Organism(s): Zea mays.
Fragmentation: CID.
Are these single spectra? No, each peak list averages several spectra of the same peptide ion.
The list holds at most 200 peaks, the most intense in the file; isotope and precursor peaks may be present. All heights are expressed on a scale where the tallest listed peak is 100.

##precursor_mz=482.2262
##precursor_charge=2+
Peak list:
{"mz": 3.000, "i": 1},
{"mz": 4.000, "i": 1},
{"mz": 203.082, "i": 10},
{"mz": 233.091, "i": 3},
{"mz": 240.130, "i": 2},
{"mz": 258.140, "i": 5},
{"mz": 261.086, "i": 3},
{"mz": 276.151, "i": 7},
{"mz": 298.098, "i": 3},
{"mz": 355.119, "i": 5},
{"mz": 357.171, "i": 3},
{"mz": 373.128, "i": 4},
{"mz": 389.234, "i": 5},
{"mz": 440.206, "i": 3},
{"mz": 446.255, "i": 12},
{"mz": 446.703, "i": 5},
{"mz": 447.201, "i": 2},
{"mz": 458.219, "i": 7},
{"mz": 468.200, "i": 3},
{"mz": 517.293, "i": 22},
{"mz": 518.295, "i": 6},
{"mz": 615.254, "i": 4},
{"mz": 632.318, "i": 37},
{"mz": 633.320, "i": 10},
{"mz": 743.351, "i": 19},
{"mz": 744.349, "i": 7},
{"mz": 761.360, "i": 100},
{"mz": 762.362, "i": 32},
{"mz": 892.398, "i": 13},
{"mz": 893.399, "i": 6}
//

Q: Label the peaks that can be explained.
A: 203.082 -> b2, 233.091 -> int(ME-CO), 258.140 -> y2-H2O, 261.086 -> int(ME), 276.151 -> y2, 357.171 -> int(DAGL), 373.128 -> int(EDAG), 389.234 -> y3, 446.255 -> y4, 446.703 -> y8^2, 447.201 -> y8^2+i, 517.293 -> y5, 518.295 -> y5+i, 632.318 -> y6, 633.320 -> y6+i, 743.351 -> y7-H2O, 744.349 -> y7-H2O+i, 761.360 -> y7, 762.362 -> y7+i, 892.398 -> y8, 893.399 -> y8+i

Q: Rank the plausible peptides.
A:
1. AMEDAGLEK - very strong

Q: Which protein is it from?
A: Luminal-binding protein 2 (BIPE2, P24067), residues 349 to 357; it is shared, with other genes numbering 1.

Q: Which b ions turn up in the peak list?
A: b2.